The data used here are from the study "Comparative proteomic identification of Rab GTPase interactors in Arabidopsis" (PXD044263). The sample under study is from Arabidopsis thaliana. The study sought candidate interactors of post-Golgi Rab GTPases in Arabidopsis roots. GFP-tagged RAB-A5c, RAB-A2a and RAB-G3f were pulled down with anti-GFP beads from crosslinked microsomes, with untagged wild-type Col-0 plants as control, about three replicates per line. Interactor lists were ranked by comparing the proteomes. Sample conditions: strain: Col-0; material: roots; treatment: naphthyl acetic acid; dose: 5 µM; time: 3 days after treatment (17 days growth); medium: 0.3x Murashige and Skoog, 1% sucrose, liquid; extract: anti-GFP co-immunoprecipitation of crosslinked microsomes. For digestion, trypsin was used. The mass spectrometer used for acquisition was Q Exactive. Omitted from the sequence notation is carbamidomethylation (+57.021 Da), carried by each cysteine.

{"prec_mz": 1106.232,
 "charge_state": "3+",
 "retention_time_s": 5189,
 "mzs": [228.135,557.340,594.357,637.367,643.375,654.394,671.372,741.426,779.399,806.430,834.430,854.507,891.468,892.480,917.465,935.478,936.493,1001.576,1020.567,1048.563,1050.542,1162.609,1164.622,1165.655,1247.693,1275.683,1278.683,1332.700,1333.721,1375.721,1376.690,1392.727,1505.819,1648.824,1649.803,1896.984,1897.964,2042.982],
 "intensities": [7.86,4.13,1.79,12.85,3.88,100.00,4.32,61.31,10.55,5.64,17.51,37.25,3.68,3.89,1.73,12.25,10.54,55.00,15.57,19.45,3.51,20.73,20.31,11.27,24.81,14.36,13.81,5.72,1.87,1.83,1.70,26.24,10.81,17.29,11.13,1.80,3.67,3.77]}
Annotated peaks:
557.340,y5
654.394,y6
741.426,y7
854.507,y8
1001.576,y9
1164.622,y10
1278.683,y11
1392.727,y12
1505.819,y13
1897.964,y16
671.372,b5
834.430,b6
935.478,b7
1048.563,b8
1162.609,b9
1275.683,b10
1332.700,b11
1648.824,b14
637.367,y6-NH3
1375.721,y12-NH3
917.465,b7-H2O
643.375,a5
806.430,a6
1020.567,a8
1247.693,a10
228.135,IN internal
Best match: LRQCLYTINIGSNDYLNNYFLSPPTLAR 99%
Modified residues: only the fixed ones | Calculated monoisotopic mass: 3315.6710 Da | Precursor neutral mass: 3315.674 Da | Order not fixed by the main ion series: L1-L5, N13-D14, P24-R28